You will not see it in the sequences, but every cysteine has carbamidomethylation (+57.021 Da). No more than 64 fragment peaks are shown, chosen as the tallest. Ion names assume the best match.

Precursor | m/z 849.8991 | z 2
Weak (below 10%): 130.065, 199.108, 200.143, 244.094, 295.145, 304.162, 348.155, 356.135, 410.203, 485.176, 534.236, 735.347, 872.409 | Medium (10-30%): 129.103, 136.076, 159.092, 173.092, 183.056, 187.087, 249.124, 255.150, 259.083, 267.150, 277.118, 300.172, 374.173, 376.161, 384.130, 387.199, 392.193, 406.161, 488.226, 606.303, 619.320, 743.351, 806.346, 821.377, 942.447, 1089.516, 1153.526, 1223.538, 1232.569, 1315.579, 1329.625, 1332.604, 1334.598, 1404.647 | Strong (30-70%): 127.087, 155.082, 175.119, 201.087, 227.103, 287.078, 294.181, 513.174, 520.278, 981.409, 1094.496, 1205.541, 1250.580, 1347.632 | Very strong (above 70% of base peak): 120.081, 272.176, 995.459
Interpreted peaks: 120.081 is imm. F | 136.076 is imm. Y | 159.092 is imm. W | 175.119 is y1 | 244.094 is internal EGG | 267.150 is a2 | 295.145 is b2 | 376.161 is y2-NH3 | 606.303 is y5 | 735.347 is y6 | 995.459 is y8 | 1153.526 is y10 | 1232.569 is y11-H2O | 1250.580 is y11 | 1329.625 is y12-H2O | 1347.632 is y12 | 1404.647 is y13
Proposed sequence: FFGPPGTPYEGGVW[Dioxidation]R, fairly high, 90%
Modifications: dioxidation on W14 | Monoisotopic mass: 1697.7838 Da | Error: -0.1 ppm | Cleavages seen: 8 of 14 | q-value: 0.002 | Neutral mass: 1697.784 Da | Residues whose order the peaks leave open: G6-T7, P8-Y9, G11-W14

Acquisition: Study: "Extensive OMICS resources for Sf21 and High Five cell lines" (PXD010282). Species in the dataset: Spodoptera frugiperda and Trichoplusia ni. Experimental condition: strain: Sf21; material: cells; extract: tryptic peptides, high pH reversed-phase prefractionated; method: MaxQuant Andromeda peak list, HCD FTMS. Proteolysis was carried out with trypsin. Note that fragments of known charge are reported as if singly charged.